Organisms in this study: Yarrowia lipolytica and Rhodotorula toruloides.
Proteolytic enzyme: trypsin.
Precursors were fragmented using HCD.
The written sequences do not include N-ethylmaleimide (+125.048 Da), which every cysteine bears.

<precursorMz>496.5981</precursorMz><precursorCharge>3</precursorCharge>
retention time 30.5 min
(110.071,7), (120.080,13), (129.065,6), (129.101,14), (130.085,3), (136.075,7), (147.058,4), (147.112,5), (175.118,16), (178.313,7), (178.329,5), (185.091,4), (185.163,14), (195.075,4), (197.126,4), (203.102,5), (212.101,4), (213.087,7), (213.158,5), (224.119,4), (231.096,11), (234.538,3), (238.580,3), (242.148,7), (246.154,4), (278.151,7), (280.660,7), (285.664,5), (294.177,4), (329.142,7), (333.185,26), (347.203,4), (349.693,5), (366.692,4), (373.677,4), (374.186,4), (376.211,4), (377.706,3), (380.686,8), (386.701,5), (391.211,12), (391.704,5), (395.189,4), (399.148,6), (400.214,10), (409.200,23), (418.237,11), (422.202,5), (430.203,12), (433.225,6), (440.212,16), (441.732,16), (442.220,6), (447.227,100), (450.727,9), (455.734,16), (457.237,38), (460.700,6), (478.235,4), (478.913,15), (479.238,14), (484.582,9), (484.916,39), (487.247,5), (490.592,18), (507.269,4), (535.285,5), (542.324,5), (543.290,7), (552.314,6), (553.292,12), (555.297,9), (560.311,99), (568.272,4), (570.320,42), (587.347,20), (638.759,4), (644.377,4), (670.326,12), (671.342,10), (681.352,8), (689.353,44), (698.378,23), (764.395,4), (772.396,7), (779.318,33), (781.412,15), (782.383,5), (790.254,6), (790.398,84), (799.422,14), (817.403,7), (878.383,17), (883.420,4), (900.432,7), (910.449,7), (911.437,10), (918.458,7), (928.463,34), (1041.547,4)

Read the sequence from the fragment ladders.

For the precursor at m/z 496.5981 in charge state 3+, the neutral mass is 1486.772 Da.

y series | from C-terminus | start H2O + H+ (19.018):
y1 175.118: +156.100 = R
y2 246.154: +71.036 = A
y3 333.185: +87.031 = S
y4 447.227: +114.042 = N
y5 560.311: +113.084 = L/I
y6 689.353: +129.042 = E
y7 790.398: +101.045 = T
y8 918.458: +128.060 = Q
Intact peptide (MH+) less the final y ion: 569.32 = a gap, not read here

b ladder, starting at 1.007 for a proton, read from the N-terminus:
b? 457.237: +456.230 = a gap, not read here
b? 570.320: +113.083 = L/I
b? 698.378: +128.058 = Q
b? 799.422: +101.044 = T
b? 928.463: +129.041 = E
b? 1041.547: +113.084 = L/I

Putting the steps together: (456.230 Da)LQTELNSAR. This is not a full sequence. Each L may be isoleucine.

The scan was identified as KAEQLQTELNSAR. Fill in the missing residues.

KAEQ accounts for the 456.230 gap (calc. 456.233).
Its calculated mass is 1486.774 Da, and the precursor gives 1486.772.

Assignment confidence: 0.99
Ions assigned: 175.118 = y1 | 203.102 = int(TE-CO) | 213.087 = int(TE-H2O) | 224.119 = y4^2 | 231.096 = int(TE) | 242.148 = int(QL) | 246.154 = y2 | 280.660 = y5^2 | 285.664 = b5^2 | 329.142 = int(AEQ) | 333.185 = y3 | 349.693 = b6^2 | 386.701 = y7-H2O^2 | 391.211 = b7-H2O^2 | 391.704 = b7-NH3^2 | 400.214 = b7^2 | 430.203 = y4-NH3 | 440.212 = b4-NH3 | 447.227 = y4 | 450.727 = y8-H2O^2 | 455.734 = b8-H2O^2 | 457.237 = b4 | 490.592 = p-H2O^3 | 507.269 = y9-H2O^2 | 542.324 = a5 | 543.290 = y5-NH3 | 552.314 = b5-H2O | 553.292 = b5-NH3 | 560.311 = y5 | 570.320 = b5 | 671.342 = y6-H2O | 681.352 = b6-NH3 | 689.353 = y6 | 698.378 = b6 | 772.396 = y7-H2O | 781.412 = b7-H2O | 790.398 = y7 | 799.422 = b7 | 910.449 = b8-H2O | 911.437 = b8-NH3 | 918.458 = y8 | 928.463 = b8 | 1041.547 = b9